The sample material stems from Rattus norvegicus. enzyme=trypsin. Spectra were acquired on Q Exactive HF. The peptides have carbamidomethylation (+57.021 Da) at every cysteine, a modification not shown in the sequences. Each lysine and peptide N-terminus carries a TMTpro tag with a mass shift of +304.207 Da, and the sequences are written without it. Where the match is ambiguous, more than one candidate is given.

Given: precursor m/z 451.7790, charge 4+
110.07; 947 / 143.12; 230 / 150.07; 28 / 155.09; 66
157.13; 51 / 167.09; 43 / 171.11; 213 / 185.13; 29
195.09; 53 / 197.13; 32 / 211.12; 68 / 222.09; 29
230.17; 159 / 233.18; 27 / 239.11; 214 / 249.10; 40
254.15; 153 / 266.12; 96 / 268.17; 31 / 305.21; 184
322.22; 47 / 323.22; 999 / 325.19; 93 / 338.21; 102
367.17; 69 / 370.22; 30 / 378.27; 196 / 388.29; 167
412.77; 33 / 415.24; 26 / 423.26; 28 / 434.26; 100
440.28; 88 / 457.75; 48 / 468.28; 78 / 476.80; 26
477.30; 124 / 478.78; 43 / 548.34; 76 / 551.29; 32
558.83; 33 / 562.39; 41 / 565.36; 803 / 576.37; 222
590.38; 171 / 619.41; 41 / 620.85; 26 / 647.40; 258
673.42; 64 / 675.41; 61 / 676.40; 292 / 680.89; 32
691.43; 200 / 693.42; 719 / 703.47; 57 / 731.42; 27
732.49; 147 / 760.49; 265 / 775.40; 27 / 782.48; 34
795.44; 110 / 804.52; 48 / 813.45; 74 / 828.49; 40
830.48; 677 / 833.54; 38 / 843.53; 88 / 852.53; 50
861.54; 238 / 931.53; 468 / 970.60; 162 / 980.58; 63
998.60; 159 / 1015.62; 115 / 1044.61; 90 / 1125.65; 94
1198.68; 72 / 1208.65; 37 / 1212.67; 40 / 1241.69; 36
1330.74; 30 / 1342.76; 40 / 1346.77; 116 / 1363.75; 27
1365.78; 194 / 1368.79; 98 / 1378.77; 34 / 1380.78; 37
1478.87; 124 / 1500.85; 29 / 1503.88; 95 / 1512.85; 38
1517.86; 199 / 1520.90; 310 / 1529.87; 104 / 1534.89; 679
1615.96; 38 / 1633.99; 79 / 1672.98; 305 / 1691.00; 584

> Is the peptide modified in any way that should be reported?
No.

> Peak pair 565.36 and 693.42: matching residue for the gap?
The interval measures 128.06 and matches glutamine (Q), residue mass 128.06.

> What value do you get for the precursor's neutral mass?
1803.087 Da, calculated as (m/z − 1.00728) × 4.

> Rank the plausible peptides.
IGITAITHQNK
Posterior probability: 0.95

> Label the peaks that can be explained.
ion	m/z
Imm-H	110.07
tag ion	305.21
int(THQ)	367.17
y5-NH3^2+	457.75
y2-NH3	548.34
y2	565.36
y3-H2O	675.41
y3-NH3	676.40
y3	693.42
a5	732.49
b5	760.49
y4-NH3	813.45
y4	830.48
y5	931.53
y6	1044.61
y8-H2O	1198.68
y10-H2O	1368.79

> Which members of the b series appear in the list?
b5.

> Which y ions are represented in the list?
y2, y3, y4, y5 and y6.

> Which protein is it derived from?
receptor protein-tyrosine kinase (Epha4, D3ZZK3), residues 954 to 964.